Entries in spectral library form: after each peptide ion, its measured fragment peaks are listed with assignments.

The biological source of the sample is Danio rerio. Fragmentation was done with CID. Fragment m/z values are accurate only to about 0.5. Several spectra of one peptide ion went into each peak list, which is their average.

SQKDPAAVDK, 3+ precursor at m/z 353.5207
[432.20, 100] y4
[314.20, 69] b6^2
[300.20, 62]
[300.60, 42] y6^2
[422.40, 30] y8^2
[433.20, 26] y4 M+1
[314.60, 24]
[422.80, 23]
[349.80, 23] b7^2
[361.20, 21] y3
[305.20, 19] b6-H2O^2
[305.60, 19]
[313.60, 15]
[347.80, 15] prec-H2O^3
[336.20, 13]
[459.20, 12] b4
[335.80, 11]
[292.20, 11]
[301.20, 10]
[350.20, 10]
[262.20, 9] y2
[216.00, 9] b2
[341.20, 9]
[216.60, 9] y4^2
[278.60, 9] b5^2
[291.60, 9] y6-H2O^2
[282.60, 8]
[332.20, 8]
[356.20, 8]
[330.20, 7]
[315.20, 7]
[627.40, 7]
[459.80, 7]
[434.40, 6]
[283.00, 6]
[341.80, 6]
[628.40, 6]
[600.40, 6] y6
[217.00, 5]
[530.40, 5]
[412.20, 5]
[229.80, 5]
[342.80, 5]
[485.40, 5]
[279.20, 5]
[340.80, 5]
[287.00, 5]
[503.20, 5] y5
[181.00, 5]
[296.80, 5]
[441.20, 5]
[306.20, 5]
[327.20, 5]
[198.00, 5]
[342.20, 5]
[504.40, 5]
[147.00, 4] y1
[477.80, 4]
[413.80, 4]
[269.60, 4]
[335.20, 4]
[529.80, 4]
[478.20, 4]
[362.20, 4] y3 M+1
[291.00, 4]
[698.40, 4]
[230.20, 4]
[273.60, 4]
[226.00, 4]
[326.20, 4]
[244.20, 4]
[268.00, 4]
[296.20, 4]
[337.20, 4]
[292.80, 4]
[556.20, 3] b5
[423.40, 3]
[448.60, 3]
[245.00, 3]
[256.40, 3]
[399.20, 3]
[239.00, 3]
[384.20, 3]
[486.20, 3]
[699.40, 3]
[226.60, 3]
[283.60, 3]
[332.60, 3]
[114.80, 3]
[456.80, 3]
[343.20, 3]
[457.20, 3]
[483.40, 3]
[199.00, 3]
[274.20, 3]
[318.60, 3]
[169.00, 3]
[715.40, 3] y7
[467.40, 3]
[248.60, 3]
Certainty: 99%